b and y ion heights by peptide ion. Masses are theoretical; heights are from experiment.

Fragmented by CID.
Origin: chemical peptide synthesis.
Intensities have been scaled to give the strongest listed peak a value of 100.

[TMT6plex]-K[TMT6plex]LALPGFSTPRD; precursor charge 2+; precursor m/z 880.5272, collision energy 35
pico 387.199 intens. 9 <y3>
pico 488.246 intens. 4 <y4>
pico 519.857 intens. 2 <b6^2>
pico 575.278 intens. 6 <y5>
pico 587.428 intens. 47 <b1>
pico 593.392 intens. 30 <b7^2>
pico 636.908 intens. 6 <b8^2>
pico 687.431 intens. 9 <b9^2>
pico 700.512 intens. 32 <b2>
pico 722.347 intens. 6 <y6>
pico 735.958 intens. 6 <b10^2>
pico 771.549 intens. 70 <b3>
pico 779.368 intens. 6 <y7>
pico 814.008 intens. 100 <b11^2>
pico 884.633 intens. 28 <b4>
pico 981.686 intens. 2 <b5>
pico 989.505 intens. 17 <y9>
pico 1038.708 intens. 4 <b6>
pico 1060.542 intens. 21 <y10>
pico 1173.626 intens. 32 <y11>
pico 1185.776 intens. 100 <b7>
pico 1272.808 intens. 6 <b8>
pico 1373.856 intens. 13 <b9>
pico 1470.908 intens. 2 <b10>

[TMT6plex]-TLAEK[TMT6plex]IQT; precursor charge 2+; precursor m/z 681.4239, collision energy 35
pico 248.124 intens. 2 <y2>
pico 331.218 intens. 9 <b1>
pico 444.302 intens. 9 <b2>
pico 501.323 intens. 31 <b5^2>
pico 515.339 intens. 11 <b3>
pico 516.319 intens. 3 <y7^2>
pico 557.865 intens. 36 <b6^2>
pico 621.895 intens. 100 <b7^2>
pico 644.382 intens. 19 <b4>
pico 718.466 intens. 14 <y4>
pico 847.509 intens. 9 <y5>
pico 918.546 intens. 13 <y6>
pico 1001.640 intens. 3 <b5>
pico 1031.630 intens. 13 <y7>
pico 1114.724 intens. 4 <b6>

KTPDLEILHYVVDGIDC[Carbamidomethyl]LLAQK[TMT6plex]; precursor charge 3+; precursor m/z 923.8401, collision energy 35
pico 327.203 intens. 1 <b3>
pico 344.731 intens. 1 <y4^2>
pico 376.276 intens. 38 <y1>
pico 401.273 intens. 2 <y5^2>
pico 442.230 intens. 10 <b4>
pico 455.766 intens. 4 <b8^2>
pico 481.289 intens. 2 <y6^2>
pico 504.334 intens. 15 <y2>
pico 524.295 intens. 80 <b9^2>
pico 555.314 intens. 5 <b5>
pico 575.371 intens. 32 <y3>
pico 595.344 intens. 3 <y8^2>
pico 605.827 intens. 100 <b10^2>
pico 655.361 intens. 94 <b11^2>
pico 681.368 intens. 5 <y10^2>
pico 684.356 intens. 15 <b6>
pico 688.456 intens. 36 <y4>
pico 704.895 intens. 59 <b12^2>
pico 730.903 intens. 8 <y11^2>
pico 762.409 intens. 52 <b13^2>
pico 780.437 intens. 8 <y12^2>
pico 790.920 intens. 24 <b14^2>
pico 797.440 intens. 27 <b7>
pico 801.540 intens. 35 <y5>
pico 847.462 intens. 13 <b15^2>
pico 861.969 intens. 18 <y13^2>
pico 904.975 intens. 41 <b16^2>
pico 910.524 intens. 58 <b8>
pico 930.498 intens. 4 <y14^2>
pico 961.570 intens. 20 <y6>
pico 984.990 intens. 7 <b17^2>
pico 987.040 intens. 8 <y15^2>
pico 1041.532 intens. 27 <b18^2>
pico 1043.582 intens. 4 <y16^2>
pico 1047.583 intens. 17 <b9>
pico 1076.597 intens. 26 <y7>
pico 1098.074 intens. 30 <b19^2>
pico 1108.103 intens. 4 <y17^2>
pico 1133.593 intens. 22 <b20^2>
pico 1164.645 intens. 12 <y18^2>
pico 1189.681 intens. 15 <y8>
pico 1197.622 intens. 6 <b21^2>
pico 1210.647 intens. 7 <b10>
pico 1222.159 intens. 2 <y19^2>
pico 1246.703 intens. 34 <y9>
pico 1270.685 intens. 5 <y20^2>
pico 1309.715 intens. 10 <b11>
pico 1321.209 intens. 1 <y21^2>
pico 1361.730 intens. 53 <y10>
pico 1408.783 intens. 8 <b12>
pico 1460.798 intens. 24 <y11>
pico 1523.810 intens. 2 <b13>
pico 1559.866 intens. 7 <y12>
pico 1693.916 intens. 3 <b15>
pico 1722.930 intens. 2 <y13>

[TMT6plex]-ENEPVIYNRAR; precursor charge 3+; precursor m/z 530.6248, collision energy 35
pico 175.119 intens. 4 <y1>
pico 246.156 intens. 2 <y2>
pico 340.185 intens. 3 <y5^2>
pico 359.213 intens. 3 <b1>
pico 396.727 intens. 5 <y6^2>
pico 446.262 intens. 1 <y7^2>
pico 473.256 intens. 7 <b2>
pico 494.788 intens. 100 <y8^2>
pico 516.300 intens. 17 <y4>
pico 559.309 intens. 2 <y9^2>
pico 602.298 intens. 55 <b3>
pico 616.331 intens. 7 <y10^2>
pico 672.859 intens. 13 <b9^2>
pico 679.363 intens. 7 <y5>
pico 699.351 intens. 2 <b4>
pico 708.378 intens. 12 <b10^2>
pico 792.448 intens. 3 <y6>
pico 798.419 intens. 18 <b5>
pico 911.504 intens. 4 <b6>

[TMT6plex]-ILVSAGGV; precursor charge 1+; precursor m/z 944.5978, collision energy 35
pico 343.254 intens. 23 <b1>
pico 390.198 intens. 1 <y5>
pico 456.338 intens. 43 <b2>
pico 555.407 intens. 58 <b3>
pico 602.351 intens. 3 <y7>
pico 642.439 intens. 44 <b4>
pico 713.476 intens. 39 <b5>
pico 770.497 intens. 52 <b6>
pico 827.519 intens. 100 <b7>